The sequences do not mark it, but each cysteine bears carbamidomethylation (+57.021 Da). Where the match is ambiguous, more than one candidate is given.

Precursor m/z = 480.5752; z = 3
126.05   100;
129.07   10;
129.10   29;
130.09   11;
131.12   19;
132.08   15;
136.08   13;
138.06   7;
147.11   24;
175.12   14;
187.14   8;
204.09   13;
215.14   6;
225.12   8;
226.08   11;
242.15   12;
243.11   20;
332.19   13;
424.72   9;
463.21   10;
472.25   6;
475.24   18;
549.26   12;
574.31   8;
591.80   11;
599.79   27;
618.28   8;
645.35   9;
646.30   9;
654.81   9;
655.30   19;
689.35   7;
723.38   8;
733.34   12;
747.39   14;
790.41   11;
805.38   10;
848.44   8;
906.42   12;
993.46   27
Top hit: IQTGSYTNKDGQK [99%]
Calculated monoisotopic mass: 1438.7052 Da | Mass error: -1.0 ppm | Backbone bonds with an ion: 6 of 12 | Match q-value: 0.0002 | Precursor neutral mass: 1438.704 Da | Residues the ladder does not order: I1-Q2, G4-Y6, N8-D10, G11-Q12
Fragment matches: 147.11 [y1], 332.19 [y3], 689.35 [y6], 790.41 [y7], 549.26 [y10²⁺], 599.79 [y11²⁺], 242.15 [b2], 129.10 [y1-H2O], 130.09 [y1-NH3], 654.81 [y12-H2O²⁺], 655.30 [y12-NH3²⁺], 225.12 [b2-NH3], 136.08 [imm. Y]

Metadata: For digestion, trypsin was used.